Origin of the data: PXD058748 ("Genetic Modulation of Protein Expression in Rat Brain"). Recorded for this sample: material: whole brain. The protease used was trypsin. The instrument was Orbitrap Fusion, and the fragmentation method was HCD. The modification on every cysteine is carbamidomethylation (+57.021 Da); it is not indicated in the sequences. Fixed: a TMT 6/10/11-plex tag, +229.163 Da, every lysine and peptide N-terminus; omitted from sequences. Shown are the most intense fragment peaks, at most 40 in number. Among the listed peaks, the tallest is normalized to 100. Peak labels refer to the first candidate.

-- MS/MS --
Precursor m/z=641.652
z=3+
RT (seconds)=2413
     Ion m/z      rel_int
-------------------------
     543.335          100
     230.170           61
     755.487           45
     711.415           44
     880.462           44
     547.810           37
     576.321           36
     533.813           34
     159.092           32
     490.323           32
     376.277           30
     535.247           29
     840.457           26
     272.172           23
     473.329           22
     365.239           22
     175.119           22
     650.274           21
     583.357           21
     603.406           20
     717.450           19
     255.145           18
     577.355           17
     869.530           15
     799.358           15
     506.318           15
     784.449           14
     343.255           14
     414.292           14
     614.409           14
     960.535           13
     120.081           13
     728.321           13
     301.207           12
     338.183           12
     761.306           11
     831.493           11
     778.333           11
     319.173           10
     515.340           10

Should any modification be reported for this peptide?
Modifications to report: none.

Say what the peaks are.
mz,ion
175.119,y(1)
230.170,whole tag
338.183,y(2)
365.239,a(1)
506.318,b(2)
577.355,b(3)
728.321,y(6)
799.358,y(7)
880.462,b(6)

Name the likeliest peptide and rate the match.
  YLATSDMLASSSEYR | 95%

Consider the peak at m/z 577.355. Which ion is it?
The ion b(3) accounts for m/z 577.355: the first 3 residues (YLA), charge 1+.

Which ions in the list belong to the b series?
b2, b3 and b6.

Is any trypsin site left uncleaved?
No.